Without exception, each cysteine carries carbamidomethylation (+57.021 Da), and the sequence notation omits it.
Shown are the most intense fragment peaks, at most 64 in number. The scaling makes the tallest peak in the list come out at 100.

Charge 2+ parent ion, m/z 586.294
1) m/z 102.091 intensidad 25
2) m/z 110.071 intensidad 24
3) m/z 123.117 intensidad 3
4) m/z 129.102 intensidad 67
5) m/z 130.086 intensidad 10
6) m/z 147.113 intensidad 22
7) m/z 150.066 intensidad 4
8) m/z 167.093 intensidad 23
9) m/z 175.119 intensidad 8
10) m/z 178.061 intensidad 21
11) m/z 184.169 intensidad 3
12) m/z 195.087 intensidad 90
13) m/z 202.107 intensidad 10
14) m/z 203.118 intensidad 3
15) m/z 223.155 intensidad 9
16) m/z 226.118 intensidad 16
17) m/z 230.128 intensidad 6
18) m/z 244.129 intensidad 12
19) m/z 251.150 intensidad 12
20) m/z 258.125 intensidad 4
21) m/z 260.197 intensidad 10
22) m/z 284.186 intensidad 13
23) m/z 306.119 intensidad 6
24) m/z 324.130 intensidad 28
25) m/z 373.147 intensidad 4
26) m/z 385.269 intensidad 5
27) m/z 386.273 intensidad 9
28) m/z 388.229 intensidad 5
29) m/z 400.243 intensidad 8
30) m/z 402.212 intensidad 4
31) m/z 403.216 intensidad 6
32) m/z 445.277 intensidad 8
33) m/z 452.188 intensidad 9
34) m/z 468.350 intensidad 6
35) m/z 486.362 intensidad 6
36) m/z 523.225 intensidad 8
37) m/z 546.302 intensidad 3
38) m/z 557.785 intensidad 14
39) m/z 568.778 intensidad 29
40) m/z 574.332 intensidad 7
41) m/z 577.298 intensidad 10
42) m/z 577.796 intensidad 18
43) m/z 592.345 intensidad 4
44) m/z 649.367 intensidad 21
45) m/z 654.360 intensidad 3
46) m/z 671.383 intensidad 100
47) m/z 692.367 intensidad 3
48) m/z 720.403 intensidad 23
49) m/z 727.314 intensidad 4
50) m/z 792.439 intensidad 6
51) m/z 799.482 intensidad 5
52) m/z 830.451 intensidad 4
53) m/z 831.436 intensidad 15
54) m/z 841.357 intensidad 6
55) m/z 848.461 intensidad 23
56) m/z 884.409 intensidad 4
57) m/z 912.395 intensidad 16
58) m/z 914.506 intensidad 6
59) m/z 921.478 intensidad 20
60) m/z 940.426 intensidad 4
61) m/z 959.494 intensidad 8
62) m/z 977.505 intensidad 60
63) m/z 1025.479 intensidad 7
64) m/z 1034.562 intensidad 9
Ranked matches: {"GHEQAGFGGALK": "almost certain"}
Bonds covered: 10 of 11 | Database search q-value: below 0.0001
Assignments: 195.087 -> b2, 129.102 -> y1-H2O, 977.505 -> y10, 324.130 -> b3, 110.071 -> imm H, 720.403 -> y8, 848.461 -> y9, 167.093 -> a2, 147.113 -> y1, 649.367 -> y7, 912.395 -> b10, 831.436 -> y9-NH3, 557.785 -> y11++, 130.086 -> y1-NH3, 260.197 -> y2, 452.188 -> b4, 959.494 -> y10-H2O, 523.225 -> b5, 445.277 -> y5, 1025.479 -> b11, 841.357 -> b9, 306.119 -> b3-H2O, 592.345 -> y6, 727.314 -> b7
Another precursor seems to contribute: HLEFVGEGKR, 2+, precursor 586.32. Ions: 175.119 -> y1, 251.150 -> b2, 546.302 -> y5, 792.439 -> y7, 921.478 -> y8, 1034.562 -> y9

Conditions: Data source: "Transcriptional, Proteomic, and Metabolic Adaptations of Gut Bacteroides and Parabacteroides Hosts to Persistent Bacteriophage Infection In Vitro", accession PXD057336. Digestion protease: trypsin. Spectra were acquired by HCD fragmentation; the instrument was Orbitrap Exploris 480.